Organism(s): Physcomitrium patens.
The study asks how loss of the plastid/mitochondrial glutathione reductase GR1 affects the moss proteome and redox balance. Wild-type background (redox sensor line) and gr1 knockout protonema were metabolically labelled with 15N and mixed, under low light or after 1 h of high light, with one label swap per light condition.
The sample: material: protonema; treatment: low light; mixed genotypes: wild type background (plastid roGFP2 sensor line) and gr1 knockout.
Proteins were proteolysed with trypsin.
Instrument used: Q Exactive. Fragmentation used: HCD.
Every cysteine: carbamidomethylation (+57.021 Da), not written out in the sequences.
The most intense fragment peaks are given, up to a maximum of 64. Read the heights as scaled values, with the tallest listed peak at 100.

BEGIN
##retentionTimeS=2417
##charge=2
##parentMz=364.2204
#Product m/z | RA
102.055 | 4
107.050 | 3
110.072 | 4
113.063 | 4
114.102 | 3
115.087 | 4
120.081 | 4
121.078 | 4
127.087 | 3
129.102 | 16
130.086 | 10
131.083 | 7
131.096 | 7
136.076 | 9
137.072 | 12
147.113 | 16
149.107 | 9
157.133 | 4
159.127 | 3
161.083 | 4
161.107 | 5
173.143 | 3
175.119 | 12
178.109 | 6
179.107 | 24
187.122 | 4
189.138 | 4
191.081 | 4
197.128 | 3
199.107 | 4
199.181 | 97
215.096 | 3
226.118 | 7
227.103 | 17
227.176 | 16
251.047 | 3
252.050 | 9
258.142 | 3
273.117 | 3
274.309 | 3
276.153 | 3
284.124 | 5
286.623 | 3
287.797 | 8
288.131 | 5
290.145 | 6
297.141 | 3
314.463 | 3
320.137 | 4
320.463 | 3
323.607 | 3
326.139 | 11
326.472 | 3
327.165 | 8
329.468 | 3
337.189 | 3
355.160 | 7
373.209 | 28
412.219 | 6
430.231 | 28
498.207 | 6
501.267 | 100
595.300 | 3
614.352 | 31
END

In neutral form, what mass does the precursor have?
Take the m/z, subtract 1.00728, multiply what remains by 2, and you get 726.426 Da.

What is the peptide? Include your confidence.
IIAGPEK
Probability: 0.99

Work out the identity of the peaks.
  102.055 E immonium
  129.102 y_1-H2O
  130.086 y_1-NH3
  147.113 y_1
  199.107 internal PE-CO
  199.181 a_2
  226.118 internal AGP
  227.103 internal PE
  227.176 b_2
  258.142 y_2-H2O
  276.153 y_2
  284.124 internal GPE
  355.160 internal AGPE
  373.209 y_3
  412.219 y_4-H2O
  430.231 y_4
  501.267 y_5
  614.352 y_6